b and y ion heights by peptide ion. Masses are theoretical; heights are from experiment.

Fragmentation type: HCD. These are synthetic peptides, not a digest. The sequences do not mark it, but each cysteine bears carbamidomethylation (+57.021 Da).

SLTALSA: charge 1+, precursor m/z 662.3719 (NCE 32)
177.087 (29) (y2); 201.123 (91) (b2); 290.171 (21) (y3); 302.171 (74) (b3); 373.208 (100) (b4); 462.256 (6) (y5); 486.292 (29) (b5); 573.324 (9) (b6)

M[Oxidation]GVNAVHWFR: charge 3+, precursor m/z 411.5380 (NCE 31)
175.119 (22) (y1); 205.064 (6) (b2); 304.133 (4) (b3); 322.187 (26) (y2); 323.166 (86) (y4++); 372.701 (13) (y5++); 408.219 (7) (y6++); 418.175 (2) (b4); 465.241 (20) (y7++); 489.213 (4) (b5);
508.267 (100) (y3); 514.775 (3) (y8++); 543.286 (5) (y9++); 588.281 (3) (b6); 645.326 (87) (y4); 744.394 (22) (y5); 815.431 (10) (y6); 929.474 (9) (y7)

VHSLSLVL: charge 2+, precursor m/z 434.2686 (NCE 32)
132.102 (100) (y1); 231.170 (20) (y2); 237.135 (47) (b2); 324.167 (25) (b3); 437.251 (17) (b4); 524.283 (41) (b5); 637.367 (64) (b6); 736.435 (10) (b7)

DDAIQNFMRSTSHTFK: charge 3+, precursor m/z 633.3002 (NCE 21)
231.061 (19) (b2); 302.098 (33) (b3); 415.182 (15) (b4); 621.308 (7) (y10++); 678.330 (22) (y11++); 742.359 (100) (y12++); 798.901 (44) (y13++); 834.420 (33) (y14++)

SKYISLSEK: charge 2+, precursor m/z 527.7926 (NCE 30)
147.113 (7) (y1); 216.134 (35) (b2); 276.155 (4) (y2); 363.187 (11) (y3); 379.198 (15) (b3); 476.271 (7) (y4); 484.277 (10) (y8++); 492.282 (6) (b4); 563.304 (31) (y5); 579.314 (1) (b5);
676.388 (36) (y6); 692.398 (1) (b6); 839.451 (100) (y7); 908.472 (2) (b8)

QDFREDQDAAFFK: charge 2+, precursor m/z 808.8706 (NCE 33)
147.113 (58) (y1); 244.093 (5) (b2); 294.181 (100) (y2); 391.161 (3) (b3); 441.250 (43) (y3); 512.287 (14) (y4); 517.712 (40) (b8++); 547.262 (4) (b4); 553.231 (43) (b9++); 583.324 (29) (y5);
588.749 (18) (b10++); 662.284 (3) (b11++); 676.305 (3) (b5); 687.328 (83) (y11++); 698.351 (4) (y6); 735.818 (1) (b12++); 744.841 (3) (y12++); 791.332 (48) (b6); 826.409 (8) (y7); 919.390 (6) (b7);
941.436 (3) (y8); 1034.417 (45) (b8); 1070.479 (5) (y9); 1105.454 (18) (b9); 1176.492 (64) (b10); 1323.560 (42) (b11); 1373.648 (1) (y11); 1470.628 (13) (b12); 1488.675 (4) (y12)